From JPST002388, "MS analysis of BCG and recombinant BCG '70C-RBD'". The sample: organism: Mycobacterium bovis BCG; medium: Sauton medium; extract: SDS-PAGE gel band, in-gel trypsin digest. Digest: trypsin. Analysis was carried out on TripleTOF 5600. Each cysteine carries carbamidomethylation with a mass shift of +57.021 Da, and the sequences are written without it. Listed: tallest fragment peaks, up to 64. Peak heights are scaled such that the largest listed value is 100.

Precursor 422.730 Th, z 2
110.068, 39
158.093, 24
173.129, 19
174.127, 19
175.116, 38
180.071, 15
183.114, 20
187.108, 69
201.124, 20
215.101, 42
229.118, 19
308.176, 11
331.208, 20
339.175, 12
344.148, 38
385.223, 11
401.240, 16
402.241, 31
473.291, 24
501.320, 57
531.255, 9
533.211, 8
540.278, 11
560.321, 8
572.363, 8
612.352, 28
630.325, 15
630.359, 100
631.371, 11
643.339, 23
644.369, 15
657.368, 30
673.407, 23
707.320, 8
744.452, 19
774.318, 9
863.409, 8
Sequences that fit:
1) DVEVAGVR [secure]
Molecular formula: C35H61N11O13
Calculated mass: 843.4450 Da
Intensity explained: 57%
Backbone bonds with an ion: 5 of 7
Precursor neutral mass: 843.445 Da
Residues whose order the peaks leave open: D1-V2, G6-V7
Fragment ions: 175.116 [y1 +R], 331.208 [y3 +GV], 402.241 [y4 +A], 501.320 [y5 +V], 630.359 [y6 +E], 215.101 [b2 +DV], 344.148 [b3 +E], 158.093 [y1-NH3], 385.223 [y4-NH3], 612.352 [y6-H2O], 187.108 [a2], 201.124 [int(VE-CO)], 229.118 [int(VE)]